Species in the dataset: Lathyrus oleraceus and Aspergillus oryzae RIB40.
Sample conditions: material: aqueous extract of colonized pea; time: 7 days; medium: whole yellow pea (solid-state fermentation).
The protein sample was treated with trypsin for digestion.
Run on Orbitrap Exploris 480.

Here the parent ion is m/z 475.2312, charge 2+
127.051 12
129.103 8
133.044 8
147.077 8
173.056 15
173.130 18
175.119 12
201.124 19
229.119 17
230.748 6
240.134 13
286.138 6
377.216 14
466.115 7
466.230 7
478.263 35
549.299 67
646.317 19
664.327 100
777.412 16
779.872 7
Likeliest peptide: GDLDATTTR
Certainty: very strong
Also possible: nothing close
Modifications: none
Elemental formula: C37H64N12O17
Monoisotopic mass: 948.4512 Da
Explained intensity: 79%
Backbone bonds with an ion: 6 of 8
Source protein: DNA, SC010 (AO090010000039, Q2TXR5)
Residues: 187-195
Neutral mass: 948.448 Da
Order not shown by the fragments: G1-D2
Annotated peaks:
127.051 12 n/a
129.103 8 n/a
133.044 8 n/a
147.077 8 n/a
173.056 15 b2
173.130 18 n/a
175.119 12 y1
201.124 19 DL-28 internal
229.119 17 DL internal
230.748 6 n/a
240.134 13 n/a
286.138 6 b3
377.216 14 y3
466.115 7 n/a
466.230 7 precursor-18^2+
478.263 35 y4
549.299 67 y5
646.317 19 y6-18
664.327 100 y6
777.412 16 y7
779.872 7 n/a